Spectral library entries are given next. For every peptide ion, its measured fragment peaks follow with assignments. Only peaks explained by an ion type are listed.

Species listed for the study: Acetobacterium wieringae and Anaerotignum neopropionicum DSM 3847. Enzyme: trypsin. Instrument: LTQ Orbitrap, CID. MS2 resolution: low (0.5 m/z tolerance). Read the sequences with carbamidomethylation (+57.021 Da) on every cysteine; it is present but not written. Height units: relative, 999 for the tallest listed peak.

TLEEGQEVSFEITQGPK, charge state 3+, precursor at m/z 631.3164
301.3 979 y3
455.2 224 b4-H2O
658.4 999 b6
681.7 614 y12^2 or b12^2
732.3 692 b13^2
774.7 979 y14^2
787.4 557 b7
886.4 632 b8
973.4 447 b9
1249.8 697 b11
Confidence: 0.99

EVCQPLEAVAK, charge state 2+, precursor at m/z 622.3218
218.2 44 y2
317.3 20 y3
371.1 234 b3-H2O
388.2 139 y4
389.3 14 y4 13C
499.1 276 b4-H2O
508.3 233 y9^2
612.4 46 y6-H2O
613.1 139 parent-H2O^2
727.3 999 y7 or b6
838.3 117 b7-H2O
855.4 206 y8
856.5 16 y8 13C
1008.3 156 b9-H2O
1015.4 53 y9
1026.4 24 b9
Confidence: 0.99